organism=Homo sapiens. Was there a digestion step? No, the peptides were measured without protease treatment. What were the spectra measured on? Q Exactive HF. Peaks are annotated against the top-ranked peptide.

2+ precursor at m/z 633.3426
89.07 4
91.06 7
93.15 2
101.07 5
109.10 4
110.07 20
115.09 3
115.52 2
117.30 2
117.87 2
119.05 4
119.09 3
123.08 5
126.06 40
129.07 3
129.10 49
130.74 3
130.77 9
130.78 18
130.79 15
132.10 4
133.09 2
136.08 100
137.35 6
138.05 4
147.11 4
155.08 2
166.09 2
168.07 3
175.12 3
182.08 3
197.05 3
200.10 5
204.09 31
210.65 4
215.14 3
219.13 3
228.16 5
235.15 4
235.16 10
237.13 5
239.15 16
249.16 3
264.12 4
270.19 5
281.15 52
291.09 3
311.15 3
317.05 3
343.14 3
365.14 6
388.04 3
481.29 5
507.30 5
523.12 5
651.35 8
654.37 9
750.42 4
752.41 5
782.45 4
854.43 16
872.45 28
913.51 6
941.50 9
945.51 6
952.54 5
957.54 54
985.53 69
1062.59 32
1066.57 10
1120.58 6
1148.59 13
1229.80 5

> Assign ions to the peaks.
a1 at 101.07 | immonium Y at 136.08 | b2 at 200.10 | y2 at 281.15 | y6 at 752.41 | b8-18 at 854.43 | b8 at 872.45 | a9 at 957.54 | b9 at 985.53 | y9 at 1066.57 | y10-17 at 1120.58 | b10 at 1148.59

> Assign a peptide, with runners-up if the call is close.
QAARSARMLYV (near certain, 98%)

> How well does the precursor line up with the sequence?
The error is -0.3 ppm, given a calculated m/z of 633.3428.

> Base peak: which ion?
The peak at m/z 136.08 is the ion immonium Y, which here means the immonium ion of tyrosine.

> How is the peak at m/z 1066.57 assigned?
The annotation at m/z 1066.57 is y9, which stands for the last 9 residues (ARSARMLYV), charge 1+.

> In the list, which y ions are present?
y2, y6 and y9.